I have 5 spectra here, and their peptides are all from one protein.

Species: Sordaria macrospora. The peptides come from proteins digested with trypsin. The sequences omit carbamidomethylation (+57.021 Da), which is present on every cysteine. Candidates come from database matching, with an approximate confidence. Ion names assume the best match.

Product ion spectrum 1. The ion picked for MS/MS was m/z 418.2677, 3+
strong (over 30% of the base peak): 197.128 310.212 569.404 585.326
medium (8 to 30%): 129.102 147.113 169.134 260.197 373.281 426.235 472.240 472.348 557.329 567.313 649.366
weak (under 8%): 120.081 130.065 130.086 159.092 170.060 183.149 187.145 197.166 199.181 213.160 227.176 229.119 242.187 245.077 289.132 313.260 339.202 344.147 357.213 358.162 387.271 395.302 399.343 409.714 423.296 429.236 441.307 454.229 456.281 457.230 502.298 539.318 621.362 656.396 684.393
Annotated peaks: 147.113 y1 +K; 260.197 y2 +L; 373.281 y3 +I; 187.145 y3++; 472.348 y4 +V; 569.404 y5 +P; 357.213 b3 +KVE; 472.240 b4 +D; 585.326 b5 +L; 684.393 b6 +V; 129.102 y1-H2O; 130.086 y1-NH3; 242.187 y2-H2O; 339.202 b3-H2O; 454.229 b4-H2O; 567.313 b5-H2O; 557.329 a5; 656.396 a6; 169.134 internal VP-CO; 197.128 internal VP; 199.181 internal IL-CO; 213.160 internal LV; 227.176 internal IL; 229.119 internal VE; 245.077 internal ED; 310.212 internal LVP; 344.147 internal VED; 358.162 internal EDL; 423.296 internal PVIL; 457.230 internal VEDL
Potential peptides: {"KVEDLVPVILK": 0.99}

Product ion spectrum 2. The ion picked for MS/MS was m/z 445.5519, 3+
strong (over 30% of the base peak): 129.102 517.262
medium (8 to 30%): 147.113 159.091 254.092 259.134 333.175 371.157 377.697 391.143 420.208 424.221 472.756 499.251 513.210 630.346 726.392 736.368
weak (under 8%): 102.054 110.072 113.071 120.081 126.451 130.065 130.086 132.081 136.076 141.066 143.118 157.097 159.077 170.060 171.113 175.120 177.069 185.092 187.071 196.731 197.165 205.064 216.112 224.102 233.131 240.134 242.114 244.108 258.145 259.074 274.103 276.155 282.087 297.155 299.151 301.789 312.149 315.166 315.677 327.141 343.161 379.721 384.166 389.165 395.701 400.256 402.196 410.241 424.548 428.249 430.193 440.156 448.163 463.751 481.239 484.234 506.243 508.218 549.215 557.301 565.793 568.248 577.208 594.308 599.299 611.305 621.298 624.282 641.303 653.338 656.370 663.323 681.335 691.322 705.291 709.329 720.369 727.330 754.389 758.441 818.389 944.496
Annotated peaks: 147.113 y1 +K; 276.155 y2 +E; 333.175 y3 +G; 420.208 y4 +S; 517.262 y5 +P; 259.134 y5++; 630.346 y6 +L; 315.677 y6++; 758.441 y7 +K; 379.721 y7++; 944.496 y9 +GE; 472.756 y9++; 565.793 y10++ +W; 594.308 y11++ +G; 205.064 b2 +M(+15.99)G; 391.143 b3 +W; 448.163 b4 +G; 577.208 b5 +E; 818.389 b7 +KL; 129.102 y1-H2O; 130.086 y1-NH3; 258.145 y2-H2O; 315.166 y3-H2O; 402.196 y4-H2O; 499.251 y5-H2O; 463.751 y9-H2O++; 141.066 b2-CH4SO; 384.166 b4-CH4SO; 513.210 b5-CH4SO; 641.303 b6-CH4SO; 754.389 b7-CH4SO; 177.069 a2; 549.215 a5; 424.221 prec-CH4SO+++; 157.097 internal PS-CO; 159.077 internal GE-CO; 185.092 internal PS; 187.071 internal GE; 216.112 internal GW-CO; 224.102 internal PSG-H2O; 242.114 internal PSG; 244.108 internal GW; 274.103 internal SGE; 371.157 internal PSGE; 428.249 internal GEKL; 102.054 imm(E); 159.091 imm(W)
Potential peptides: {"M(+15.99)GWGEKLPSGEK": 0.99}

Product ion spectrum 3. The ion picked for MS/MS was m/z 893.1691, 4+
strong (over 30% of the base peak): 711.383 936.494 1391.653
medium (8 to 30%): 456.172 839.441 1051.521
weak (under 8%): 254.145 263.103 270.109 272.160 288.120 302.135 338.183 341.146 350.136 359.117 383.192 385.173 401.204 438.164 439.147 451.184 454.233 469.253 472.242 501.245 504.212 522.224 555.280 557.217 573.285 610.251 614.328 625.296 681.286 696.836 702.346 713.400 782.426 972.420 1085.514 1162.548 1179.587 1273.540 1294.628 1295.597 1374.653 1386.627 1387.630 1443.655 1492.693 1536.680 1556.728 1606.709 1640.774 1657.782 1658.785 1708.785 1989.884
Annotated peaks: 338.183 y2 +YR; 501.245 y3 +Y; 614.328 y4 +I; 711.383 y5 +P; 782.426 y6 +A; 839.441 y7 +G; 936.494 y8 +P; 1051.521 y9 +D; 1179.587 y10 +Q; 1294.628 y11 +D; 1391.653 y12 +P; 1492.693 y13 +T; 272.160 b3 +AVT; 401.204 b4 +E; 472.242 b5 +A; 573.285 b6 +T; 1443.655 b14; 1556.728 b15 +L; 1657.782 b16 +T; 1162.548 y10-NH3; 1374.653 y12-NH3; 254.145 b3-H2O; 383.192 b4-H2O; 454.233 b5-H2O; 555.280 b6-H2O; 702.346 b7-H2O; 1640.774 b16-NH3; 1989.884 b19-NH3; 263.103 internal FD; 270.109 internal DPG; 288.120 internal DAT; 302.135 internal TEA; 341.146 internal PDQ; 350.136 internal SFD; 359.117 internal DQD; 385.173 internal DATP; 451.184 internal TSFD; 456.172 internal PDQD; 610.251 internal PDQDPG; 1658.785 b16 M+1
Potential peptides: {"AVTEATFQQHGGTDLTSFDATPDQDPGAPIYYR": 0.99}

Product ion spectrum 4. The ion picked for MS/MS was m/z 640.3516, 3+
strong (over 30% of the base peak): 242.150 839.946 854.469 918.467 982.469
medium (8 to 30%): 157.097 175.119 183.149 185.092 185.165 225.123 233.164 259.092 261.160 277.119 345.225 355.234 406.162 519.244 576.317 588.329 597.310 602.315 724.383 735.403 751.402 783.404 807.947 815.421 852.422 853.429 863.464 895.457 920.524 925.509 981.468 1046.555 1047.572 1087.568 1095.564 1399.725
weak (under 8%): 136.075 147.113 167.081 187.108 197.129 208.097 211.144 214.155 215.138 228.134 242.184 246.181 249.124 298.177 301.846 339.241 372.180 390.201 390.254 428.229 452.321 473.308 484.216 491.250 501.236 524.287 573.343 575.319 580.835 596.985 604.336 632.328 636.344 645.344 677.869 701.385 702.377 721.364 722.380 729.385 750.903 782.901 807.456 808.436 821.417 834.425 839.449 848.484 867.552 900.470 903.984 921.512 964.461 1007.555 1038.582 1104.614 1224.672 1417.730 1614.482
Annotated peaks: 175.119 y1 +R; 345.225 y3 +GL; 573.343 y5 +VE; 821.417 y7 +TM(+15.99); 918.467 y8 +P; 1046.555 y9 +K; 1417.730 y12 +EEI; 782.901 y13++ +F; 839.449 y14++ +L; 242.150 b2 +IQ; 355.234 b3 +L; 854.469 y8-CH4SO; 900.470 y8-H2O; 636.344 y11-NH3++; 1399.725 y12-H2O; 750.903 y13-CH4SO++; 225.123 b2-NH3; 214.155 a2; 339.241 internal IKP; 390.201 internal LFE; 406.162 internal FEE; 519.244 internal LFEE
Potential peptides: {"IQLFEEIKPTM(+15.99)VEGLR": 0.99}

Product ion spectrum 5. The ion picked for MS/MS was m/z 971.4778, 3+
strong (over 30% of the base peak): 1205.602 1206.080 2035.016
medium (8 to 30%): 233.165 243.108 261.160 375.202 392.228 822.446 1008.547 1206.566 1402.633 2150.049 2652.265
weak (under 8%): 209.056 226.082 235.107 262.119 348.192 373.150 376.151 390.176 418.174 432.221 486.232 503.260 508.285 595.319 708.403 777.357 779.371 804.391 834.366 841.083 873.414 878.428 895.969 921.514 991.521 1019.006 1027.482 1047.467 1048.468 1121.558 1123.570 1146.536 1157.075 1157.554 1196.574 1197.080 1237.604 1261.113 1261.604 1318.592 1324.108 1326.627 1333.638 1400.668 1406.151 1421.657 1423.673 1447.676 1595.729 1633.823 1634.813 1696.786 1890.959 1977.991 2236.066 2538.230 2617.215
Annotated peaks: 508.285 y4; 595.319 y5 +S; 708.403 y6 +I; 822.446 y7 +N; 921.514 y8 +V; 1008.547 y9 +S; 1123.570 y10 +D; 1237.604 y11 +N; 1423.673 y13 +GE; 1633.823 y15 +PL; 1890.959 y17 +TR; 1977.991 y18 +S; 2035.016 y19 +G; 2150.049 y20 +D; 1157.075 y21++ +Y; 1205.602 y22++ +P; 2538.230 y23 +Q; 2652.265 y24 +N; 1326.627 y24++; 261.160 b2 +LF; 375.202 b3 +N; 503.260 b4 +Q; 991.521 y9-NH3; 1196.574 y22-H2O++; 1197.080 y22-NH3++; 1261.113 y23-NH3++; 486.232 b4-NH3; 1261.604 b11-H2O; 233.165 a2; 243.108 internal NQ; 262.119 internal FN; 376.151 internal PYD; 390.176 internal FNQ; 1634.813 y15 M+1
Potential peptides: {"LFNQPYDGSTRPLGENDSVNISAYVR": 0.99}
Probably co-isolated: AYLFNSVVNVETGDAGER [z=2] - 235.107 b2; 348.192 b3; 432.221 y4; 1047.467 y10; 1146.536 y11

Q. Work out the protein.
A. ubiquitinyl hydrolase 1 (SMACR_02643, A0A8S9A397).

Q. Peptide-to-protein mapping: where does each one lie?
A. LFNQPYDGSTRPLGENDSVNISAYVR (179-204), AVTEATFQQHGGTDLTSFDATPDQDPGAPIYYR (598-630), KVEDLVPVILK (757-767), MGWGEKLPSGEK (769-780), IQLFEEIKPTMVEGLR (781-796).

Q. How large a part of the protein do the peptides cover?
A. The peptides include 98 of the 1162 residues of the protein (8%).